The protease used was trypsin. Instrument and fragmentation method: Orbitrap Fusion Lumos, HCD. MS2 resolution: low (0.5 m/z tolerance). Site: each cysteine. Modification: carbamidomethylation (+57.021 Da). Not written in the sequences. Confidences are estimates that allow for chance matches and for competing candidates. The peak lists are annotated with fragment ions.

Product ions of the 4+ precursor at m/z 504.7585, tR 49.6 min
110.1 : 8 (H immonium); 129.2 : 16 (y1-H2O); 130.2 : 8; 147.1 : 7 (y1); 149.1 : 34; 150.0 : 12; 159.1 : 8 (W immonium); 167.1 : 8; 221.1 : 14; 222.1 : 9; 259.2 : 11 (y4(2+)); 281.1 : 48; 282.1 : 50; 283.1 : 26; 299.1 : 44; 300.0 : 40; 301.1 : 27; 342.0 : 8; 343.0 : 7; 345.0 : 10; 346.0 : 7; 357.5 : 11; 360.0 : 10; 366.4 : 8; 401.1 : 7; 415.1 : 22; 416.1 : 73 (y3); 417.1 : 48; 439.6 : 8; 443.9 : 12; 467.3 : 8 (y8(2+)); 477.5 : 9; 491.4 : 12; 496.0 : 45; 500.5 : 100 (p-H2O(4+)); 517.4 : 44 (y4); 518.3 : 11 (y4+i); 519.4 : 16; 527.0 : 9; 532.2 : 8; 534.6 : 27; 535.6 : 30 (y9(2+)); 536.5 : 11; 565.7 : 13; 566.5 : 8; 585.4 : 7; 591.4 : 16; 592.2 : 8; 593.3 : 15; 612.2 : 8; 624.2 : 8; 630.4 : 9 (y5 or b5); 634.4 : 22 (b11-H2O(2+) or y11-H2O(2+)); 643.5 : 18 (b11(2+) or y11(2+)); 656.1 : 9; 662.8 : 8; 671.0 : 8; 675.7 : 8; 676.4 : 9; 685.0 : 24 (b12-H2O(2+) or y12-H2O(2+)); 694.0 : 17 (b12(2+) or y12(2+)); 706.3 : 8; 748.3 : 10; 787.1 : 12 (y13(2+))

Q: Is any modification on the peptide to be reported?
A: Modifications to report: none.

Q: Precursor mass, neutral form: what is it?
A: The expression (m/z − 1.00728) × 4 evaluates to 2015.005 Da.

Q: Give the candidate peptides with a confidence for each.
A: {"EDAKWTSQHSDTLTLRK": "99%"}

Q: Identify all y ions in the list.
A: y1, y3, y4, y8, y9 and y13.

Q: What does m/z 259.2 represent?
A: The peak at m/z 259.2 is assigned to y4(2+), which represents the last 4 residues (TLRK), charge 2+.

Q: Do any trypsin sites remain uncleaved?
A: The enzyme failed to cut after K4 and R16, giving a count of 2.